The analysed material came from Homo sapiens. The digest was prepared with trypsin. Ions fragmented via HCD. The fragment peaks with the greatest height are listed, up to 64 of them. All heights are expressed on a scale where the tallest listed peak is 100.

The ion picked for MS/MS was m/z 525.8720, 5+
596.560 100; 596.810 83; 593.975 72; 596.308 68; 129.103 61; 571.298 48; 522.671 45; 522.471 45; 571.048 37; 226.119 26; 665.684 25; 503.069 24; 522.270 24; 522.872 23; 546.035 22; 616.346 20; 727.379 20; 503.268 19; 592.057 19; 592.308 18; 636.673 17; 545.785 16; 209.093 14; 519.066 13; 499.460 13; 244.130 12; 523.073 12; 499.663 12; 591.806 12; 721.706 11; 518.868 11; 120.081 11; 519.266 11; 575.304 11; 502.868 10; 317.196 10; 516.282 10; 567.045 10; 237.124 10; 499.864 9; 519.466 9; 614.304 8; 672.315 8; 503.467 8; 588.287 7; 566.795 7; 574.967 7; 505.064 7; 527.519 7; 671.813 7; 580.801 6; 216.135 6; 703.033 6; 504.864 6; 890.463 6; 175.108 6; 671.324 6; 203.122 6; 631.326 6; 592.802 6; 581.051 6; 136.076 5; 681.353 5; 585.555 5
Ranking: {"DKTTGQSKGFAFISFHRREDAAR": "probable, 90%"}
Mods: none; Elemental formula: C114H177N37O35; Theoretical neutral mass: 2624.3208 Da; From protein: Eukaryotic translation initiation factor 3 subunit G (EIF3G, O75821); Residues: 273-295; Species: Homo sapiens; Stretches of unproven order: G5-Q6, F10-D20, A21-R23
Fragment assignments: 593.975 [y15³⁺], 522.671 [parent-NH3⁵⁺ iso1], 522.471 [parent-NH3⁵⁺], 226.119 [b2-H2O], 665.684 [y17³⁺], 503.069 [y22⁵⁺ iso1], 522.270 [parent-H2O⁵⁺], 522.872 [parent-NH3⁵⁺ iso2], 727.379 [y19³⁺], 503.268 [y22⁵⁺ iso2], 636.673 [y16³⁺], 244.130 [b2], 523.073 [parent-NH3⁵⁺ iso3], 120.081 [imm(F)], 575.304 [y14³⁺ iso1], 502.868 [y22⁵⁺], 317.196 [y3], 614.304 [y10-NH3²⁺], 503.467 [y22⁵⁺ iso3], 574.967 [y14³⁺], 216.135 [a2], 890.463 [y15²⁺]